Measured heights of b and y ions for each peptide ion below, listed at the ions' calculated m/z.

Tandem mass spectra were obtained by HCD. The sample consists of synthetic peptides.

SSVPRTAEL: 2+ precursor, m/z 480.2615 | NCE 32
132.102 (7) = y1
175.071 (9) = b2
343.695 (4) = y6^2+
527.294 (3) = b5
589.330 (2) = y5
686.383 (100) = y6
699.378 (4) = b7
785.452 (11) = y7
828.421 (10) = b8
872.484 (2) = y8

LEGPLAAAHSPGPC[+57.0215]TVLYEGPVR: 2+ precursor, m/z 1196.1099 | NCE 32
175.119 (8) = y1
428.262 (26) = y4
557.304 (5) = y5
581.329 (6) = b6
652.366 (10) = b7
720.367 (6) = y6
722.866 (11) = y13^2+
723.404 (12) = b8
766.382 (5) = y14^2+
833.452 (10) = y7
834.912 (7) = y15^2+
860.462 (32) = b9
941.467 (4) = y18^2+
947.495 (39) = b10
1046.536 (7) = y20^2+
1075.047 (27) = y21^2+
1290.651 (7) = y11
1347.673 (5) = y12
1444.725 (100) = y13
1531.757 (51) = y14
1668.816 (22) = y15
1739.853 (13) = y16
1810.891 (11) = y17
1963.958 (5) = b19

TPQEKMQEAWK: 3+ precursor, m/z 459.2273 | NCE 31
147.113 (62) = y1
199.108 (23) = b2
333.192 (38) = y2
404.229 (31) = y3
456.209 (8) = b4
460.737 (15) = y7^2+
525.258 (38) = y8^2+
533.272 (42) = y4
589.287 (50) = y9^2+
637.814 (100) = y10^2+
661.330 (27) = y5
792.371 (35) = y6
920.466 (15) = y7
1043.483 (8) = b9
1049.508 (19) = y8

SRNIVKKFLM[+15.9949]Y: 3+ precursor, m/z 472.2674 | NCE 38
182.081 (31) = y1
236.137 (2) = b4^2+
244.140 (10) = b2
329.117 (6) = y2
358.183 (79) = b3
359.186 (9) = y5^2+
413.767 (8) = b7^2+
471.267 (100) = b4
487.301 (15) = b8^2+
543.843 (12) = b9^2+
570.336 (34) = b5
617.360 (2) = b10^2+
664.381 (3) = y10^2+
698.431 (20) = b6
826.526 (6) = b7
845.459 (6) = y6

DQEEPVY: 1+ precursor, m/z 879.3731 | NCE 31
182.081 (6) = y1
244.093 (21) = b2
281.150 (23) = y2
373.135 (13) = b3
378.202 (100) = y3
502.178 (15) = b4
507.245 (2) = y4
599.231 (7) = b5
698.299 (7) = b6

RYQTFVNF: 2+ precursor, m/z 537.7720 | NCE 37
166.086 (100) = y1
275.143 (4) = b4^2+
280.129 (17) = y2
320.172 (8) = b2
448.230 (16) = b3
549.278 (55) = b4
696.346 (76) = b5
795.415 (31) = b6
909.458 (20) = b7

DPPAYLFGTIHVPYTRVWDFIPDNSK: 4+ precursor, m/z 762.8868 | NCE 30
147.113 (11) = y1
213.087 (67) = b2
234.145 (11) = y2
310.140 (22) = b3
348.188 (28) = y3
381.177 (16) = b4
544.240 (12) = b5
560.267 (83) = y5
561.267 (25) = y9^2+
606.806 (3) = b11^2+
656.340 (5) = b12^2+
657.324 (8) = b6
658.667 (3) = y16^3+
673.352 (7) = y6
749.052 (3) = y19^3+
798.074 (13) = y20^3+
804.393 (3) = b7
820.420 (18) = y7
835.769 (12) = y21^3+
861.414 (7) = b8
869.433 (100) = y14^2+
913.802 (9) = y23^3+
918.968 (21) = y15^2+
935.447 (3) = y8
946.153 (45) = y24^3+
978.504 (4) = y25^3+
987.497 (24) = y16^2+
1044.039 (5) = y17^2+
1094.563 (3) = y18^2+
1123.074 (18) = y19^2+
1188.594 (5) = b20^2+
1196.608 (14) = y20^2+
1253.150 (3) = y21^2+
1737.859 (5) = y14

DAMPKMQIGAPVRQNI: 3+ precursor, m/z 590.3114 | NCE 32
132.102 (18) = y1
187.071 (19) = b2
246.145 (2) = y2
318.112 (7) = b3
363.716 (37) = y6^2+
374.203 (2) = y3
399.235 (2) = y7^2+
401.683 (2) = b7^2+
530.305 (7) = y4
629.373 (7) = y5
677.885 (3) = y12^2+
726.426 (100) = y6
791.931 (5) = y14^2+
797.463 (7) = y7
802.359 (13) = b7
819.416 (10) = b15^2+
854.484 (30) = y8
967.568 (5) = y9
972.464 (2) = b9
1043.501 (2) = b10
1095.627 (3) = y10
1226.667 (3) = y11

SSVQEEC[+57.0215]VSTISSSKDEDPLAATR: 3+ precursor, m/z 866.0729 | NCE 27
175.071 (11) = b2
175.119 (3) = y1
274.140 (9) = b3
402.198 (13) = b4
418.241 (3) = y4
531.241 (11) = b5
558.288 (1) = y10^2+
601.804 (1) = y11^2+
628.378 (38) = y6
645.320 (8) = y12^2+
660.284 (3) = b6
688.836 (24) = y13^2+
743.405 (4) = y7
745.378 (9) = y14^2+
795.902 (11) = y15^2+
839.418 (55) = y16^2+
872.447 (4) = y8
888.952 (25) = y17^2+
968.968 (54) = y18^2+
987.474 (9) = y9
1033.489 (74) = y19^2+
1089.989 (8) = b20^2+
1098.010 (100) = y20^2+
1162.040 (53) = y21^2+
1202.601 (4) = y11
1211.574 (3) = y22^2+
1289.633 (3) = y12
1376.665 (7) = y13

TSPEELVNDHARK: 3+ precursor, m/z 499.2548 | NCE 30
147.113 (7) = y1
189.087 (26) = b2
256.159 (9) = y4^2+
370.694 (5) = y6^2+
374.251 (5) = y3
420.228 (7) = y7^2+
476.770 (11) = y8^2+
511.310 (16) = y4
541.291 (30) = y9^2+
605.812 (39) = y10^2+
626.337 (5) = y5
654.339 (100) = y11^2+
697.855 (5) = y12^2+
740.380 (14) = y6
839.448 (9) = y7
952.532 (5) = y8
1081.575 (7) = y9
1210.617 (2) = y10

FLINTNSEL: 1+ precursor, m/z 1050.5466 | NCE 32
261.160 (100) = b2
348.177 (6) = y3
374.244 (21) = b3
462.219 (6) = y4
488.287 (15) = b4
563.267 (6) = y5
589.334 (15) = b5
677.310 (6) = y6
703.377 (3) = b6
790.409 (5) = b7
919.452 (2) = b8

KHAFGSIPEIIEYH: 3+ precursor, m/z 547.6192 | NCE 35
156.077 (100) = y1
266.161 (15) = b2
281.137 (1) = y4^2+
314.664 (6) = b6^2+
319.140 (60) = y2
337.198 (7) = b3
371.206 (3) = b7^2+
419.732 (2) = b8^2+
448.183 (30) = y3
450.727 (78) = y7^2+
484.267 (7) = b4
541.288 (6) = b5
561.267 (37) = y4
628.320 (43) = b6
674.351 (37) = y5
741.404 (39) = b7
743.390 (2) = b13^2+
803.393 (20) = y6
900.446 (22) = y7
967.500 (7) = b9